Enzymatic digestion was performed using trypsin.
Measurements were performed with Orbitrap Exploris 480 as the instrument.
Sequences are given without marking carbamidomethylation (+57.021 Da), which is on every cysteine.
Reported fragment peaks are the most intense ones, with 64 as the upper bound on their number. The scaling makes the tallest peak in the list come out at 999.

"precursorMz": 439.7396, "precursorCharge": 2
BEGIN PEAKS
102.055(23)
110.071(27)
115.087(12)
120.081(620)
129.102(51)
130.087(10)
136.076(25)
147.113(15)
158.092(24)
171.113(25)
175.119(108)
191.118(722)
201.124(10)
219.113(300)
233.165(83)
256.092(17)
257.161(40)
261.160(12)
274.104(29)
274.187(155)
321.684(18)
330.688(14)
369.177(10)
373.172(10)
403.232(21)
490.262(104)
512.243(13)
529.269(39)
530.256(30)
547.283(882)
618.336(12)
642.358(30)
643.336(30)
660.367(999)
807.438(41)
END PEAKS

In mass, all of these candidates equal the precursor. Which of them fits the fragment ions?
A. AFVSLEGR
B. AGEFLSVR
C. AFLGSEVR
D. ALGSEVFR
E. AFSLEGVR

Best fit: C
Matched b and y fragment ions: 5 for A, 3 for B, 9 for C, 2 for D and 6 for E.

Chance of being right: 99%
Explained peaks:
immonium E: 102.055
immonium F: 120.081
y1-17: 158.092
LG internal: 171.113
y1: 175.119
a2: 191.118
b2: 219.113
FL-28 internal: 233.165
GSE-18 internal: 256.092
y2-17: 257.161
FL internal: 261.160
GSE internal: 274.104
y2: 274.187
y6-18(2+): 321.684
y6(2+): 330.688
GSEV internal: 373.172
y3: 403.232
y4: 490.262
y5-18: 529.269
y5-17: 530.256
y5: 547.283
y6-18: 642.358
y6-17: 643.336
y6: 660.367
y7: 807.438